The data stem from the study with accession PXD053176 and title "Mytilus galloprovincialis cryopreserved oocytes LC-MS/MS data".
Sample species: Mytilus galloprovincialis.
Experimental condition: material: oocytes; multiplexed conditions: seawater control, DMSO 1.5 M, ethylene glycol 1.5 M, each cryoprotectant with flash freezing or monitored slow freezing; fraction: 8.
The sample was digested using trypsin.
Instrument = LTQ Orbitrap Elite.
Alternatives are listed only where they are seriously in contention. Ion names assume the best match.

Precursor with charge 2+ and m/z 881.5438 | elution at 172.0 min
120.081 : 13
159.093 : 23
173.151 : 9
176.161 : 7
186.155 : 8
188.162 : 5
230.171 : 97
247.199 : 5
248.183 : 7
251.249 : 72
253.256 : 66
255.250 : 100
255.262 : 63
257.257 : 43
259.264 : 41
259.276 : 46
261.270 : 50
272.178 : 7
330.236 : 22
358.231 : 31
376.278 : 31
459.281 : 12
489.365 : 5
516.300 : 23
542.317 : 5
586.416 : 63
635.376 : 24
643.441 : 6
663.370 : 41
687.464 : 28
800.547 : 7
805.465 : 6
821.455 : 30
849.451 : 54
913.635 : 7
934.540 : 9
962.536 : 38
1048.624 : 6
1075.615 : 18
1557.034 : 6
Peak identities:
imm(F) 120.081
imm(W) 159.093
intact tag 230.171
a1 330.236
b1 358.231
y1 376.278
b2 459.281
y2 489.365
b3 516.300
y3 586.416
a4 635.376
b4 663.370
y4 687.464
y5 800.547
a5 821.455
b5 849.451
y6 913.635
a6 934.540
b6 962.536
b7 1075.615
Suggested sequence: [+229.1629]-QTGFWLITPLK[+229.1629] - 0.99
Mods: a TMT 6/10/11-plex tag on the N-terminus and a TMT 6/10/11-plex tag on K11
Chemical formula: C80[13C]8H138N16[15N]2O19
Calculated monoisotopic mass: 1761.0595 Da
Error: +7.7 ppm
Explained intensity: 51%
Taxon: Mytilus galloprovincialis
Neutral mass: 1761.073 Da
Residues whose order the peaks leave open: none